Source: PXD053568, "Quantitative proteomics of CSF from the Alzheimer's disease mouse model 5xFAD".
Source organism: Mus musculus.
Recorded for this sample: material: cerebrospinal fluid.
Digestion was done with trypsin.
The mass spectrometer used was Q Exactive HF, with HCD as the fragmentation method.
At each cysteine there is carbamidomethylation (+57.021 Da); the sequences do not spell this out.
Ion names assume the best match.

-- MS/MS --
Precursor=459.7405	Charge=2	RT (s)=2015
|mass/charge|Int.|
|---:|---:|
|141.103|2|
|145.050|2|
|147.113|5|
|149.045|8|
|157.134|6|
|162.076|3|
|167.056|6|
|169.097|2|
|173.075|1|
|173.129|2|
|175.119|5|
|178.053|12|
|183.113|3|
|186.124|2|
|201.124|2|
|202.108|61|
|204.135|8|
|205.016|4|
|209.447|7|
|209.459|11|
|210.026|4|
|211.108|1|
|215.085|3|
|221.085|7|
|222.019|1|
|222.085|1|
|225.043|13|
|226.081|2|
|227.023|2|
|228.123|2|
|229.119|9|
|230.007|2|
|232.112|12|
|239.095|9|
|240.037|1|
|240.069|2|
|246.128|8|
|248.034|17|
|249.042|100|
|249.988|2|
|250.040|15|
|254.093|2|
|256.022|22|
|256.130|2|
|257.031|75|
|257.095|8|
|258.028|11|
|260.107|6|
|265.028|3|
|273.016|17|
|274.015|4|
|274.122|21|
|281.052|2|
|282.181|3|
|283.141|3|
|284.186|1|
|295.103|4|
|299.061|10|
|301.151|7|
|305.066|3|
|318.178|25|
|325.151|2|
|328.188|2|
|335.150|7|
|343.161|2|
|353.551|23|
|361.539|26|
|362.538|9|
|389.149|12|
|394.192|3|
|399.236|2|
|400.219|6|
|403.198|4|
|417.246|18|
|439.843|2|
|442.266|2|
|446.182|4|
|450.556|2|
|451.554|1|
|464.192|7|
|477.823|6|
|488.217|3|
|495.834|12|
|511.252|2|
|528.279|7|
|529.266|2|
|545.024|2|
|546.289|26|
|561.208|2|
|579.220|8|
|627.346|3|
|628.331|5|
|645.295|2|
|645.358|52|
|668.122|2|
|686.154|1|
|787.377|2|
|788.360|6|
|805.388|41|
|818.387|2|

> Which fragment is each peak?
147.113 = y_1 +K, 204.135 = y_2 +G, 318.178 = y_3 +N, 417.246 = y_4 +V, 546.289 = y_5 +E, 645.358 = y_6 +V, 805.388 = y_7 +C, 403.198 = y_7(2+), 274.122 = b_2 +IC, 186.124 = y_2-H2O, 301.151 = y_3-NH3, 399.236 = y_4-H2O, 400.219 = y_4-NH3, 528.279 = y_5-H2O, 529.266 = y_5-NH3, 627.346 = y_6-H2O, 628.331 = y_6-NH3, 787.377 = y_7-H2O, 788.360 = y_7-NH3, 394.192 = y_7-H2O(2+), 246.128 = a_2, 325.151 = internal EVN-H2O, 328.188 = internal VEV, 343.161 = internal EVN, 389.149 = internal CVE, 488.217 = internal CVEV

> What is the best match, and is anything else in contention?
ICVEVNGK [99%]

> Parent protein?
Complement component C7 (C7, D3YXF5), residues 805 to 812.

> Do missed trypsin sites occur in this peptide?
It has none.

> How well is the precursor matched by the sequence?
The computed m/z is 459.7393; the error is therefore +2.6 ppm.